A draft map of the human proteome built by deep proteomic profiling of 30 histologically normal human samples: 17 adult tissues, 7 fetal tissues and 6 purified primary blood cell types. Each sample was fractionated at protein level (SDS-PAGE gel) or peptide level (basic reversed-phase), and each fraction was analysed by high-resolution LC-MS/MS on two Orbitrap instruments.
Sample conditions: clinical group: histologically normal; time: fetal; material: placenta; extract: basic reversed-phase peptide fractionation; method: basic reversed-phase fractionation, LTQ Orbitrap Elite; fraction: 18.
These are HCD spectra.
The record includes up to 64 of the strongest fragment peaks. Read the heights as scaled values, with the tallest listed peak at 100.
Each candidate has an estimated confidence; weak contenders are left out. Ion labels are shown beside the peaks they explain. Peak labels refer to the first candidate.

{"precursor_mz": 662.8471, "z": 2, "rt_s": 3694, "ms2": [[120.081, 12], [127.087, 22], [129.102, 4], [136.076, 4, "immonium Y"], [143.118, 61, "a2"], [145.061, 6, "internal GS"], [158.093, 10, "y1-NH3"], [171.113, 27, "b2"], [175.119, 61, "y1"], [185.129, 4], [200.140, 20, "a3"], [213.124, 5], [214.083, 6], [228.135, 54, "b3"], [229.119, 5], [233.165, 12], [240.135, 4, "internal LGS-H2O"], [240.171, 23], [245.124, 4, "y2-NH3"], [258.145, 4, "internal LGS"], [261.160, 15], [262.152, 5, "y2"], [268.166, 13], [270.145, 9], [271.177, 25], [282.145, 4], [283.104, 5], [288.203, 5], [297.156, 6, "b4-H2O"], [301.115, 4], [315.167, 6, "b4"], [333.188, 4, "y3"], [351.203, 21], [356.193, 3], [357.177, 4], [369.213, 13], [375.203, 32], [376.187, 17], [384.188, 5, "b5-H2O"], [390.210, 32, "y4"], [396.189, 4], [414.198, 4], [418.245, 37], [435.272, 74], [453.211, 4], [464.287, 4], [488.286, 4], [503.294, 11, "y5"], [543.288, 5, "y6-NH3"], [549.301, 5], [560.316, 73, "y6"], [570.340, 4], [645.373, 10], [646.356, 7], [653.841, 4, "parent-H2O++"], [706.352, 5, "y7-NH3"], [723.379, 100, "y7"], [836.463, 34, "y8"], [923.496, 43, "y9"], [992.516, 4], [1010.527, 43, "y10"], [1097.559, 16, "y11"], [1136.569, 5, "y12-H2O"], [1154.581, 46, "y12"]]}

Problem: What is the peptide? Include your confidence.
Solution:
* GLGSSSLYGLGASR	0.99